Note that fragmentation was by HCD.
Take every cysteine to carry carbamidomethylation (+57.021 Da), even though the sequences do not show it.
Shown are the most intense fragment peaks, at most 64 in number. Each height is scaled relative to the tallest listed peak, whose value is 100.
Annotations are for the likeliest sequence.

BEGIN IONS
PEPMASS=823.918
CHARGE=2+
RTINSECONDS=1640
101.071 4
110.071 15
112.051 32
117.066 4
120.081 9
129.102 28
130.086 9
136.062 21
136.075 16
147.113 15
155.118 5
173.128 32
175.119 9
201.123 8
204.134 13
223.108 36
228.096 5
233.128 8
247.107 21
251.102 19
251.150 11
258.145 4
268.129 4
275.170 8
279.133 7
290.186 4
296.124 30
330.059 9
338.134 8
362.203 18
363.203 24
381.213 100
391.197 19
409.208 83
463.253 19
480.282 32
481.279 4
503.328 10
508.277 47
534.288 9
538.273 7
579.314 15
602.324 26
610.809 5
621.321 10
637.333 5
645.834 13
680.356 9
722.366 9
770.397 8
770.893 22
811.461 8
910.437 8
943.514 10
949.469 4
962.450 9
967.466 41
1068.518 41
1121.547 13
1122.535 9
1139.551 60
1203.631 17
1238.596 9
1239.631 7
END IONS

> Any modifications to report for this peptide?
Yes (cyclisation to pyroglutamate on the N-terminus).

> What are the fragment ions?
147.113 y1 +K, 204.134 y2 +G, 275.170 y3 +A, 362.203 y4 +S, 463.253 y5 +T, 534.288 y6 +A, 621.321 y7 +S, 722.366 y8 +T, 910.437 y10 +ST, 967.466 y11 +G, 1068.518 y12 +T, 1139.551 y13 +A, 296.124 b3 +[Gln->pyro-Glu]-QPS, 409.208 b4 +L, 508.277 b5 +V, 579.314 b6 +A, 680.356 b7 +T, 129.102 y1-H2O, 130.086 y1-NH3, 258.145 y3-NH3, 949.469 y11-H2O, 1121.547 y13-H2O, 1122.535 y13-NH3, 610.809 y14-H2O++, 391.197 b4-H2O, 268.129 a3, 381.213 a4, 480.282 a5, 173.128 int SL-CO, 201.123 int SL, 101.071 Q immonium

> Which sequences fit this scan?
#1 [Gln->pyro-Glu]-QPSLVATGSTTSATSAGK (99%)